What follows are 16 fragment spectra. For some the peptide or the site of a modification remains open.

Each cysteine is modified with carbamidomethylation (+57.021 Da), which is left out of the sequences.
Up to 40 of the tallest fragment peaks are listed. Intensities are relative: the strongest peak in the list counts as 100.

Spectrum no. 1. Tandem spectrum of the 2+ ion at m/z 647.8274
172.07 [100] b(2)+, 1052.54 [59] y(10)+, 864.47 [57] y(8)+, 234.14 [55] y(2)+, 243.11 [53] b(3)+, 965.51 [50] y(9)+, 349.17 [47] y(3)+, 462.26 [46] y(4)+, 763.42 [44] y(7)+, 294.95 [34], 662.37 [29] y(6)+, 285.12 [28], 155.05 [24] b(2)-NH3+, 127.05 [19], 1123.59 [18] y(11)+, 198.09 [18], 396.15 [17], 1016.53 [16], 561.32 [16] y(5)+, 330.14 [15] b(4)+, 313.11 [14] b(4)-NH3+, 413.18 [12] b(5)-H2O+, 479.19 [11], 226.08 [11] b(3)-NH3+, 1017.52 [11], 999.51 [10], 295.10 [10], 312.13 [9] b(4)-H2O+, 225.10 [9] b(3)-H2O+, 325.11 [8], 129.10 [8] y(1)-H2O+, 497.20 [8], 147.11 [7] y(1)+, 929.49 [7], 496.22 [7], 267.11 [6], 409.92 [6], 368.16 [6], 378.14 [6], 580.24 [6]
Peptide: GNASTTTTVIDSK
Probability: 0.99

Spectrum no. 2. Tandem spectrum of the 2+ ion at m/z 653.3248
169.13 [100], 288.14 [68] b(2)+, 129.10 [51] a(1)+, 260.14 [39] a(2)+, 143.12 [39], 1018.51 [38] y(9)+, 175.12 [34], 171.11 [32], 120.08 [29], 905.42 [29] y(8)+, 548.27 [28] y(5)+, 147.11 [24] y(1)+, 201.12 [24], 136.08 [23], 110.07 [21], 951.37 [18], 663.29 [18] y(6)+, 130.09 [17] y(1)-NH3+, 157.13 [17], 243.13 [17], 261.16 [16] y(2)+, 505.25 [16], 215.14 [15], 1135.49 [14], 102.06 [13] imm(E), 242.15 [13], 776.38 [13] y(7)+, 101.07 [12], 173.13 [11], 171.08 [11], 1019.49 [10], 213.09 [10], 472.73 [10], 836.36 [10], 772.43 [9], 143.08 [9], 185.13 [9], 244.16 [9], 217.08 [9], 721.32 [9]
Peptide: [Carbamyl]-LMLELDGTENK
Probability: 0.90

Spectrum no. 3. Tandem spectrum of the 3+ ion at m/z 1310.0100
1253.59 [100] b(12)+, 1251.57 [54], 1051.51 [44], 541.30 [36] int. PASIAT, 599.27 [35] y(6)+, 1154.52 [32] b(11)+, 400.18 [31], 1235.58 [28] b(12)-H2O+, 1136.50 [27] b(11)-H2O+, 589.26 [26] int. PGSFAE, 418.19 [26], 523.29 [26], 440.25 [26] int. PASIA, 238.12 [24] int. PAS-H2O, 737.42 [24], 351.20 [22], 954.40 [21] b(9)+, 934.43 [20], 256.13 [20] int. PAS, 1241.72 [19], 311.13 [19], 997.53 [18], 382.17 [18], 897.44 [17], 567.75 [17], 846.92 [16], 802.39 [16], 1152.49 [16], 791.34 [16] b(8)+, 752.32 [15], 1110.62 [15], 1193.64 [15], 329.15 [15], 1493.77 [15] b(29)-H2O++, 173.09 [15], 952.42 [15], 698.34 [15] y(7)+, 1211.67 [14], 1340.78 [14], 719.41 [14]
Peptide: MAPGSFAEYTVVPASIATPVPSVKPEYLTLLVSGTTAY
Probability: 0.60
Not ruled out: other, 0.40

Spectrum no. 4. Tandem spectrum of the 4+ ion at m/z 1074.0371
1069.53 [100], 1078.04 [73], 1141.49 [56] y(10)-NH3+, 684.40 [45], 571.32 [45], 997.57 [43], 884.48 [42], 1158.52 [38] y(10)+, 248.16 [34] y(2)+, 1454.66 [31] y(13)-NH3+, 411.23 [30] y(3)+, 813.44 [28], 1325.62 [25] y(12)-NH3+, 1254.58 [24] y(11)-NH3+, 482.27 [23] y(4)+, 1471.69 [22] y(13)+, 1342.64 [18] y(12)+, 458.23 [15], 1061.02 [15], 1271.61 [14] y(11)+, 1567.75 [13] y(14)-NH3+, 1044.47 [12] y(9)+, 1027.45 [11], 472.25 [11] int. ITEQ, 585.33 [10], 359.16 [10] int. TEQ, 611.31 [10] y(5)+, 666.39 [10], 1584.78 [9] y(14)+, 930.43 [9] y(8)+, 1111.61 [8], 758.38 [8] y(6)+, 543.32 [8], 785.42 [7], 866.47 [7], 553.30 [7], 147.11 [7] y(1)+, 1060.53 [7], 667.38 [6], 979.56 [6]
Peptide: [Acetyl]-QPQPSLCSSAMRKQEIIKITEQLIEAINNGDFEAYTK
Probability: 0.90

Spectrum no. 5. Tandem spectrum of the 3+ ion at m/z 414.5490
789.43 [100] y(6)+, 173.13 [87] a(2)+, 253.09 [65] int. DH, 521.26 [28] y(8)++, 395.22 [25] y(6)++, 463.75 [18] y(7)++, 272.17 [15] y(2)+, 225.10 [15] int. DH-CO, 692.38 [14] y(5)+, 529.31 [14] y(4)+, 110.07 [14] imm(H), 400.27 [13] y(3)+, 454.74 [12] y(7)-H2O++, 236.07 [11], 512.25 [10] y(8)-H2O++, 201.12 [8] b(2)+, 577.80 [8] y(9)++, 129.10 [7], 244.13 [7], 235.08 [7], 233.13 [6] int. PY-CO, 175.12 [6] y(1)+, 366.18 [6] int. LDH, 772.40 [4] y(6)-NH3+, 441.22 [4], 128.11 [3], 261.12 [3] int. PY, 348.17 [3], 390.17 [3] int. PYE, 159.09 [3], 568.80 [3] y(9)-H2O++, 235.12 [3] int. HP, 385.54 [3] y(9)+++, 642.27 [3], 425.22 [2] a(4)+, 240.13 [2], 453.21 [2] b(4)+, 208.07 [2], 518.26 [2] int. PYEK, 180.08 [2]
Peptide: SLDHPYEKPR
Probability: 0.99

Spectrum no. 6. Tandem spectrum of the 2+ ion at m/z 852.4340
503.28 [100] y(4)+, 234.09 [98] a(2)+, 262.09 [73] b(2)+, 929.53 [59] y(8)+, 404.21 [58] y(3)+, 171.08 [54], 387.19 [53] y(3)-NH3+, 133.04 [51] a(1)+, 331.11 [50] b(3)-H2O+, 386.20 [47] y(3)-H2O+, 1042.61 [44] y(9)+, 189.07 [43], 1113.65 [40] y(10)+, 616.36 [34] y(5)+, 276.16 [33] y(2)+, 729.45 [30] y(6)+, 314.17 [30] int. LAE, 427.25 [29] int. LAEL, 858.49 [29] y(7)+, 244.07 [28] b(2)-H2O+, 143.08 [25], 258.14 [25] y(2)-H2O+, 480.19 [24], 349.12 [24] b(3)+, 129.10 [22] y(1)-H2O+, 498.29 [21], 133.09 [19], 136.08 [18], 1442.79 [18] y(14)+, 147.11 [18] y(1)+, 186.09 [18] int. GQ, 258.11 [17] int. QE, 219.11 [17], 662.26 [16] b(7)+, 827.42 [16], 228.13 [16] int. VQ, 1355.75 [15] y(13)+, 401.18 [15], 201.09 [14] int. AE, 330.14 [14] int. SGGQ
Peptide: CTSGGQALAELIVQEK
Probability: 0.99

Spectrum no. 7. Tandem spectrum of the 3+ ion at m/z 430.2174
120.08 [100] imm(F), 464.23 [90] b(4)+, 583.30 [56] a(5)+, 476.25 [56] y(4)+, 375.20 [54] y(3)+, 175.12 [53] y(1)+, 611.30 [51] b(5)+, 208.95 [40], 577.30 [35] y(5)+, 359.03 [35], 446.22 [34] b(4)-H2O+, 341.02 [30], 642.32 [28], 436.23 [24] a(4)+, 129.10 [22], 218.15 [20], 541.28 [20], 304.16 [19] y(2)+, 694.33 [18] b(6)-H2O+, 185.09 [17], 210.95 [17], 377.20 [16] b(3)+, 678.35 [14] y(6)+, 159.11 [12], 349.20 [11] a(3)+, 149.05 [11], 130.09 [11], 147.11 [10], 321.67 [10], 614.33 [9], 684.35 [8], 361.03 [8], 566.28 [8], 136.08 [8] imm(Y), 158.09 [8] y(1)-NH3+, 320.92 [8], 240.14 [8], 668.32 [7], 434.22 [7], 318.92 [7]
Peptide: RGYSFTTTAER
Probability: 0.99

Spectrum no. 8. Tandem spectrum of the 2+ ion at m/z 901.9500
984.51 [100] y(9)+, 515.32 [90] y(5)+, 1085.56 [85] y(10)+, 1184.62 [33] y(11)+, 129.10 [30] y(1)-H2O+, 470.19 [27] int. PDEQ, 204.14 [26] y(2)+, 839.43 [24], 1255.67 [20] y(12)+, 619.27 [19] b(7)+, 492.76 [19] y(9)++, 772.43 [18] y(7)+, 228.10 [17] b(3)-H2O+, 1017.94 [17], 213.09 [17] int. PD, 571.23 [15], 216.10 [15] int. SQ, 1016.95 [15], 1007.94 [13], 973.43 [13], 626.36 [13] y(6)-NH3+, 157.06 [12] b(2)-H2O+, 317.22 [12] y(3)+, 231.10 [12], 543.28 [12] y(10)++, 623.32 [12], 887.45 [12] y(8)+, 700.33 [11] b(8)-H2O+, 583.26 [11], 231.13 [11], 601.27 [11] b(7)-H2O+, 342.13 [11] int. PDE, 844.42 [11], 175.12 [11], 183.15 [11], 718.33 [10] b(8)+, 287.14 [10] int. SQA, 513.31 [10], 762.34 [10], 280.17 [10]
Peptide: SSASSQAVTPDEQPTLGK
Probability: 0.99

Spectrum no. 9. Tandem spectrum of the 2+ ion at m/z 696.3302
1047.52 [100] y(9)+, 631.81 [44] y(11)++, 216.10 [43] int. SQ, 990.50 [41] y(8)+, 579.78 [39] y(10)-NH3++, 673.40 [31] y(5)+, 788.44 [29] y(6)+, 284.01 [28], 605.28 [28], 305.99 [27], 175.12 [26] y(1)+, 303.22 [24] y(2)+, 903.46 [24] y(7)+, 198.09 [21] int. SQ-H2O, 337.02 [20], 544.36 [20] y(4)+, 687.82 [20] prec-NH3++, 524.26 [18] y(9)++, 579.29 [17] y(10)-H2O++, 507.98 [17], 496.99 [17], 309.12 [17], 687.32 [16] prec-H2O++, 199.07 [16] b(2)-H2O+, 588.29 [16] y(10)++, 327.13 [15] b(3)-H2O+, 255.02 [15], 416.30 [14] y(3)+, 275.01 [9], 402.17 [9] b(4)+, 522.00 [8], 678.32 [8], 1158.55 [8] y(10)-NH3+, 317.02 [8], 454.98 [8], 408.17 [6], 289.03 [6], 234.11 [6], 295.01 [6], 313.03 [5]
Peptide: [Acetyl]-SSQGSDDEQIKR
Probability: 0.99

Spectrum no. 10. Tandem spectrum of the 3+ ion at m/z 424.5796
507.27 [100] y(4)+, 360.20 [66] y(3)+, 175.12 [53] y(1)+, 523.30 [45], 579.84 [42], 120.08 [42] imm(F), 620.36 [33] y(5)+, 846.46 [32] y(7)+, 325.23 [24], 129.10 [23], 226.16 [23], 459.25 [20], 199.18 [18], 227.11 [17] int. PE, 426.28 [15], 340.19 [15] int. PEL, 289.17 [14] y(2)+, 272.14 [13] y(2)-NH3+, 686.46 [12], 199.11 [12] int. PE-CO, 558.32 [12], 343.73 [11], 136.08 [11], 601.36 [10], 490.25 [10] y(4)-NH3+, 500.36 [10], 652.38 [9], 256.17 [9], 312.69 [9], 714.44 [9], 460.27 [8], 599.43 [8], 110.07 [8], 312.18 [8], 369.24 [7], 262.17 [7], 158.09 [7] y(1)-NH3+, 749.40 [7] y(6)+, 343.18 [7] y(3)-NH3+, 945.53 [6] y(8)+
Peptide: LGRVPELFANR
Probability: 0.99

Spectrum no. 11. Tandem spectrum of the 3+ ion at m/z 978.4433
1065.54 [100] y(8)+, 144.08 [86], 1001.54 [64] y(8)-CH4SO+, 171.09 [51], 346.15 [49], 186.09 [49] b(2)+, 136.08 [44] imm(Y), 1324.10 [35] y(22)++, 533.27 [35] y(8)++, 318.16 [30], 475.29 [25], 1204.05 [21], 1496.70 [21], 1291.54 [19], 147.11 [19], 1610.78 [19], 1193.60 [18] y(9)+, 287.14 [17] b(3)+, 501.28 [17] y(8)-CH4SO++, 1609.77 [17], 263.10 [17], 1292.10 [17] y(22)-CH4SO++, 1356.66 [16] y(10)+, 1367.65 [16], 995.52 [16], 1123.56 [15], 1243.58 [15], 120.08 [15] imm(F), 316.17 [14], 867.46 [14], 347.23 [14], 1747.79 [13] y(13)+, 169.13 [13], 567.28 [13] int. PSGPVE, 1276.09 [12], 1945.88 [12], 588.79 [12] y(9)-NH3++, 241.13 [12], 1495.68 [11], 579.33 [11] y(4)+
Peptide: ANTPSGPVEAFDFDEYQPEM[Oxidation]LEKFR
Probability: 0.90

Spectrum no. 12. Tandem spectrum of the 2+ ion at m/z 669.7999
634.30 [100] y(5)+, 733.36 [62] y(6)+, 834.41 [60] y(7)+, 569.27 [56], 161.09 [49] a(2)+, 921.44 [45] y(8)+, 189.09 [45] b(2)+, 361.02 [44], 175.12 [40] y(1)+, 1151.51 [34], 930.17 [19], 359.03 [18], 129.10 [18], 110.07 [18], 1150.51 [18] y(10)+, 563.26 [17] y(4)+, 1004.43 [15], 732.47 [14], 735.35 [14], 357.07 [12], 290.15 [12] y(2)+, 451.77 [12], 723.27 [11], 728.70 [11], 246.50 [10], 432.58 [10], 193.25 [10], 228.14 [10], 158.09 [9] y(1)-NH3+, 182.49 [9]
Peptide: TSN[Deamidated]NSTVACIDR
Probability: 0.65
Not ruled out: TSNN[Deamidated]STVACIDR, 0.30

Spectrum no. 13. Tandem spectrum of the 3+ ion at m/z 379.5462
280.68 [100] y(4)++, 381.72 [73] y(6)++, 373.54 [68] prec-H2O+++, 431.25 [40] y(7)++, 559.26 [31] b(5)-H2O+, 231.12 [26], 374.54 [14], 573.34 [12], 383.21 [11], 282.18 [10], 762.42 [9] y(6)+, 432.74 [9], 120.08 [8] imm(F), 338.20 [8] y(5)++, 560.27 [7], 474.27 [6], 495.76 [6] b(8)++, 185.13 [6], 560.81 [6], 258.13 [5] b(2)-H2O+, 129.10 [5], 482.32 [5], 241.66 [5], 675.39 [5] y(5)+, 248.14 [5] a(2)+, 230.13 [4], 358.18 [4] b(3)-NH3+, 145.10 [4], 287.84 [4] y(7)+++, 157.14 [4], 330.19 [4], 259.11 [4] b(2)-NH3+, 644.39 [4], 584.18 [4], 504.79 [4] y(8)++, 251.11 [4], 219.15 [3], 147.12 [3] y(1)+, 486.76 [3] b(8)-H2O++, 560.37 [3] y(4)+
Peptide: QFVSN[Deamidated]RRTK
Probability: 0.99

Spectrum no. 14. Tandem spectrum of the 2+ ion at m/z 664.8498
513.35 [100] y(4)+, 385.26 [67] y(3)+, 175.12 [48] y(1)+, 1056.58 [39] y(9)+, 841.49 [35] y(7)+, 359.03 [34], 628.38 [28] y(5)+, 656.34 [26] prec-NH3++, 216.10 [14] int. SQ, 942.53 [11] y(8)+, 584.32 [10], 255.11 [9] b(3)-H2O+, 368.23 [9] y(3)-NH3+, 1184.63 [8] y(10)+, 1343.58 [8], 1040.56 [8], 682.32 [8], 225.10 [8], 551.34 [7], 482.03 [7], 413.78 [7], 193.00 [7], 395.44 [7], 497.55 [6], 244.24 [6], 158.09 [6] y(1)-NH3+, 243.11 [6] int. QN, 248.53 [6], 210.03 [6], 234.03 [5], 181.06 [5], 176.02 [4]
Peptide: GSQNTNVDKPLR
Probability: 0.99

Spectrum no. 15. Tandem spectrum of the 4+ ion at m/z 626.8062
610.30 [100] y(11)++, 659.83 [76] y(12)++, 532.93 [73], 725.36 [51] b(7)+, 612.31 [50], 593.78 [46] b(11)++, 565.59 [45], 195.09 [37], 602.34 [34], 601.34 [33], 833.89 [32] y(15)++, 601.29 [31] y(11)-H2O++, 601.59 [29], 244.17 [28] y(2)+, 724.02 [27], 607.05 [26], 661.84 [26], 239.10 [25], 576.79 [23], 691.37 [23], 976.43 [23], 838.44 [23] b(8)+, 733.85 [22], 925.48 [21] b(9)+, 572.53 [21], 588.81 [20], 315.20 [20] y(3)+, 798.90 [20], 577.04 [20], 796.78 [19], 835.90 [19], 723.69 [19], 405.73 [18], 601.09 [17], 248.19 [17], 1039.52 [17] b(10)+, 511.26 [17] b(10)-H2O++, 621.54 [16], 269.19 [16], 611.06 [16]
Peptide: SSALHQTLSNM[Oxidation]VSQAQSHHEAPK
Probability: 0.90

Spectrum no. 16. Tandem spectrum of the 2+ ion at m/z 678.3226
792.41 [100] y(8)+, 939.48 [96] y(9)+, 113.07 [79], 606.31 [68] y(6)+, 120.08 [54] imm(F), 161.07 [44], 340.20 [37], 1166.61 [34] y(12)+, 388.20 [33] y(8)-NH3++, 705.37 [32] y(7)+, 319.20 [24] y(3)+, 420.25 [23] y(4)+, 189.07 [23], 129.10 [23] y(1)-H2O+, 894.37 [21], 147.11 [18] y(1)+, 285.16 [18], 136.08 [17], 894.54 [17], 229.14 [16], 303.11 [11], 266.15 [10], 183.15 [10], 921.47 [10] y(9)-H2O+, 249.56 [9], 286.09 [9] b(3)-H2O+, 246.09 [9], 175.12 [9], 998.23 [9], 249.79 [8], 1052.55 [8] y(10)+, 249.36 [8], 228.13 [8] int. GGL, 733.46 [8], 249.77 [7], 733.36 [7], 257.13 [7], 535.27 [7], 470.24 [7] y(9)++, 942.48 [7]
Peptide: [Acetyl]-M[Oxidation]GGLFSVGETTAK
Probability: 0.90

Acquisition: The sample originates from Homo sapiens. Fragmentation technique: HCD.